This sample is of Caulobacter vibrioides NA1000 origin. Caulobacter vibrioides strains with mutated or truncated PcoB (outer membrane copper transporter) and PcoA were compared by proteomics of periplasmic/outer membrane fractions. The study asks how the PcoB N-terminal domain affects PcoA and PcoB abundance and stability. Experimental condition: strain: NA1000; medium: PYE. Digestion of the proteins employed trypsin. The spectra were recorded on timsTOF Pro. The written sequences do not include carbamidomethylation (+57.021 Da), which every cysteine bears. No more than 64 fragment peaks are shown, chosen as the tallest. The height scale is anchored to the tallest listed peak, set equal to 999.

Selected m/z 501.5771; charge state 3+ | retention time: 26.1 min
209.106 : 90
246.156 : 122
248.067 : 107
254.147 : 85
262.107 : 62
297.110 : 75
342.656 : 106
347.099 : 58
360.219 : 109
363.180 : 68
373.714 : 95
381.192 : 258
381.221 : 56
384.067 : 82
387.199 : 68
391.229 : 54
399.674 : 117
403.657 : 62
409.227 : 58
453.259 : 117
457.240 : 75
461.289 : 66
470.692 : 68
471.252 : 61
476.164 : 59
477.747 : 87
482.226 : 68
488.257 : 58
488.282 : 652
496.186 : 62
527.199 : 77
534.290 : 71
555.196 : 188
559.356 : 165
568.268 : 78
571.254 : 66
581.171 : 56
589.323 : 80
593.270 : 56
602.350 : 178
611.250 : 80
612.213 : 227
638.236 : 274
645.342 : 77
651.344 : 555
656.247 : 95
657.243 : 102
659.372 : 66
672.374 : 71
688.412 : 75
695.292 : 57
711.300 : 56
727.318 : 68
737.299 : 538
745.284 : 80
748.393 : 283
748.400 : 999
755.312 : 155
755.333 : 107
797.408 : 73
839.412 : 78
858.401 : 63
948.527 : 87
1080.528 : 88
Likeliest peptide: DCAAHTVPYIEAR (0.90)
Modifications: only the fixed ones | Chemical formula: C64H99N19O21S | Calculated monoisotopic mass: 1501.6984 Da | Precursor error: +7.4 ppm | Explained intensity: 48% | Cleavages seen: 7 of 12 | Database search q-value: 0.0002 | Protein match: ABC transporter-associated protein SufB (sufB, A0A0H3C9H3) | Protein's organism: Caulobacter vibrioides
Peaks accounted for: 246.156 -> y2, 248.067 -> a2, 347.099 -> b3, 471.252 -> y4-17, 488.282 -> y4, 527.199 -> a5, 534.290 -> y9-18^2+, 555.196 -> b5, 638.236 -> b6-18, 651.344 -> y5, 656.247 -> b6, 727.318 -> a7, 737.299 -> b7-18, 748.400 -> y6, 755.312 -> b7, 948.527 -> y8